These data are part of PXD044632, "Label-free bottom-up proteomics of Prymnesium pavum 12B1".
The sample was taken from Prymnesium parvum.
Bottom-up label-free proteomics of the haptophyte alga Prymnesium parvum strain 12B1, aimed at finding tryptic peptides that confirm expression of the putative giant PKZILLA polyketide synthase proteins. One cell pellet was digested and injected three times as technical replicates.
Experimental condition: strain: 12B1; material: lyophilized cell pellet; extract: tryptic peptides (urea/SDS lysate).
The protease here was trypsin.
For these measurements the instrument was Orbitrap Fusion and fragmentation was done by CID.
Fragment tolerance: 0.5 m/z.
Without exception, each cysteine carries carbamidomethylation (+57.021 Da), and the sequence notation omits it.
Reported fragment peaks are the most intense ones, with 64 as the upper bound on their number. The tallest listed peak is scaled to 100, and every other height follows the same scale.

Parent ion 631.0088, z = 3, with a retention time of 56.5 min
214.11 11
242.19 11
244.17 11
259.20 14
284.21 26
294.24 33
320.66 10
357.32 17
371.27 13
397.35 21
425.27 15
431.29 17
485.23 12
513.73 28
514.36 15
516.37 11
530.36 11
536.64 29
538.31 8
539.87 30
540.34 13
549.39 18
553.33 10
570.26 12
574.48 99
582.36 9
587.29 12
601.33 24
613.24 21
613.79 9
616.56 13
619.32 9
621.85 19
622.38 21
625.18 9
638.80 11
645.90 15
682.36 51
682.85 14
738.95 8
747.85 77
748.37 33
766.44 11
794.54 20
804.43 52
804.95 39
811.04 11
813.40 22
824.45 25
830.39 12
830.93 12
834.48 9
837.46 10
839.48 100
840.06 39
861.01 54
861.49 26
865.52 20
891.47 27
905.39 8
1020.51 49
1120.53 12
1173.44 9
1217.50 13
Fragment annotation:
244.17	y2
601.33	y6
813.40	y8
485.23	y9²⁺
513.73	y10²⁺
570.26	y11²⁺
638.80	y12²⁺
682.36	y13²⁺
747.85	y14²⁺
804.43	y15²⁺
861.01	y16²⁺
574.48	y16³⁺
284.21	b3
397.35	b4
865.52	b8
539.87	b10²⁺
645.90	b12²⁺
824.45	b16²⁺
425.27	y4-H2O
837.46	a8
625.18	precursor-H2O³⁺
Top hit: AVILMSHLGRPDGTAQPK
Posterior probability: 99%
Could also be: n/a
PTMs: none
Calculated monoisotopic mass: 1890.0146 Da
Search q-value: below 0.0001
Source protein: Phosphoglycerate kinase (AB1Y20_015805, A0AB34K1V0)
Observed mass: 1890.005 Da